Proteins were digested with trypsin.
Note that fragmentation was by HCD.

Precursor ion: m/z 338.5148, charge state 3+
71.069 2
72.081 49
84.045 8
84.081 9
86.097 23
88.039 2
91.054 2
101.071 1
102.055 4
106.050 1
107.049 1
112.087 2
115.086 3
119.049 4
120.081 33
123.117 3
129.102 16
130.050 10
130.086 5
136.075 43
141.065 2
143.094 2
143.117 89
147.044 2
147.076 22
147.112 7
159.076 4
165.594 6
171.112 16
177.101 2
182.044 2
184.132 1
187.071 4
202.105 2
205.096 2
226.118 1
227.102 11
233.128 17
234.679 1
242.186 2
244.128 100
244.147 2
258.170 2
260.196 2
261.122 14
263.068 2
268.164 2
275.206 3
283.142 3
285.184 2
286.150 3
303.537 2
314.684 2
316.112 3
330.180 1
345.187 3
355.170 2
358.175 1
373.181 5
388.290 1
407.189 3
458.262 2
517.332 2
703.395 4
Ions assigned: 147.112 [y1 +K]; 275.206 [y2 +K]; 388.290 [y3 +L]; 517.332 [y4 +E]; 703.395 [y6 +GE]; 129.102 [y1-H2O]; 130.086 [y1-NH3]; 314.684 [y5-H2O++]; 283.142 [a2]; 316.112 [GEE internal]; 84.045 [immonium E-H2O]; 84.081 [immonium K-NH3]; 86.097 [immonium L/I]; 102.055 [immonium E]; 120.081 [immonium F]; 136.075 [immonium Y]
Top hit: YFGEELKK
Assignment confidence: medium, 80%
Not ruled out: another sequence or form, very low, 20%